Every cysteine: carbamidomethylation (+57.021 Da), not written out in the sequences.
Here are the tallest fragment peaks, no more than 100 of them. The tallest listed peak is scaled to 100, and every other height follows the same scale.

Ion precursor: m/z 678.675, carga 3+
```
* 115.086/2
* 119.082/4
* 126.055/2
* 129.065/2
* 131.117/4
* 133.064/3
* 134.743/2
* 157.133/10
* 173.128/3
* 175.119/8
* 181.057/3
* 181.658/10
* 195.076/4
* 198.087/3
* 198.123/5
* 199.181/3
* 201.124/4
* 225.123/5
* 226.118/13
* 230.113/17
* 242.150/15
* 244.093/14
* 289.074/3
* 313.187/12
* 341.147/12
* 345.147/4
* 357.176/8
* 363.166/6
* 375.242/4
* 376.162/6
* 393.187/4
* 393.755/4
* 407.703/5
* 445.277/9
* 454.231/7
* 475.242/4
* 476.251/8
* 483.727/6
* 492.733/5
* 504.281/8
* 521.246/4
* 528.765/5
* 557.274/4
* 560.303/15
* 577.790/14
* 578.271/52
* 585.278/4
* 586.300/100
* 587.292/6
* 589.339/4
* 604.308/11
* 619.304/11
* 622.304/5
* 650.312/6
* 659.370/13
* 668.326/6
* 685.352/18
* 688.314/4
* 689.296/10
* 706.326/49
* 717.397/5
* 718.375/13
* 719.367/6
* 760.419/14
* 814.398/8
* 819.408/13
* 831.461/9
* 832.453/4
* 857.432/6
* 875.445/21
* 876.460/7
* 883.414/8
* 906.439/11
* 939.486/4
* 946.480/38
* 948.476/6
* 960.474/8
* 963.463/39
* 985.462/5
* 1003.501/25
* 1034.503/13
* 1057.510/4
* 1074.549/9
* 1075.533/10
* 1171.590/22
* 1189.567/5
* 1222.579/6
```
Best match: LQAYQLQDAGADTVDANLK, 99%
Modifications: none; Explained intensity: 40%; Backbone bonds with an ion: 14 of 18; Precursor neutral mass: 2033.003 Da; Order not fixed by the main ion series: L1-Q2, A16-K19
Assigned peaks: {"b2-NH3": 225.12, "b2": 242.15, "int DAG": 244.09, "b3": 313.19, "int LQD": 357.18, "int QAY": 363.17, "y4": 445.28, "b4": 476.25, "y11-H2O^2": 528.77, "y5": 560.30, "b5-H2O": 586.30, "b5": 604.31, "y13-H2O^2": 650.31, "y6": 659.37, "b6": 717.40, "y7": 760.42, "y8-H2O": 857.43, "y8": 875.45, "y9": 946.48, "b8": 960.47, "y10": 1003.50, "y11-NH3": 1057.51, "y11": 1074.55, "y12": 1189.57}
Further peaks fit a co-eluting peptide: AIPQDLVDETVR [z=2] - y1 175.12, y4 504.28, y5 619.30, y6 718.38, y7 831.46, y10 1171.59

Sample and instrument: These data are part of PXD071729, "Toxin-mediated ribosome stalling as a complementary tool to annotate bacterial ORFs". The sample derives from Mycobacterium tuberculosis H37Rv. Protein cleavage by trypsin. Mass spectrometer: Orbitrap Eclipse.